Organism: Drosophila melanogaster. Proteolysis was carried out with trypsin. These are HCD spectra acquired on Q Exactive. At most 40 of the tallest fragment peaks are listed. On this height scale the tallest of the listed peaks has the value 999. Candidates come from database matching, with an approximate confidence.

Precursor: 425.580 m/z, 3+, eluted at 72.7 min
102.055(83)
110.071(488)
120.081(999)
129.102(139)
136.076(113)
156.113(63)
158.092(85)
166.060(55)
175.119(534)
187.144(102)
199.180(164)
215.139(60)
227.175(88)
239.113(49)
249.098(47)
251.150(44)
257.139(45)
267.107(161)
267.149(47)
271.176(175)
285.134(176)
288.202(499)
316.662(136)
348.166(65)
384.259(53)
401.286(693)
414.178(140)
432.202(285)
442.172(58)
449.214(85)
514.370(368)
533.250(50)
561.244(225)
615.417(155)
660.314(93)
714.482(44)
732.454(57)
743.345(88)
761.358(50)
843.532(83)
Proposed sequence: FFHEVTLILR (prob. 0.99)
Molecular formula: C62H95N15O14; Calculated mass: 1273.7183 Da; Intensity explained: 88%; Backbone bonds with an ion: 7 of 9; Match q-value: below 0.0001; Species: Drosophila melanogaster; Precursor neutral mass: 1273.718 Da; Order taken from the database: F1-H3
Identified fragments: 175.119 y1 | 288.202 y2 | 401.286 y3 | 514.370 y4 | 615.417 y5 | 714.482 y6 | 843.532 y7 | 432.202 b3 | 561.244 b4 | 660.314 b5 | 761.358 b6 | 158.092 y1-NH3 | 271.176 y2-NH3 | 384.259 y3-NH3 | 743.345 b6-H2O | 267.149 a2 | 533.250 a4 | 187.144 int(TL-CO) | 199.180 int(LI-CO) | 215.139 int(TL) | 227.175 int(LI) | 239.113 int(HE-CO) | 249.098 int(HE-H2O) | 257.139 int(FH-CO) | 267.107 int(HE) | 285.134 int(FH) | 414.178 int(FHE) | 102.055 imm E | 110.071 imm H | 120.081 imm F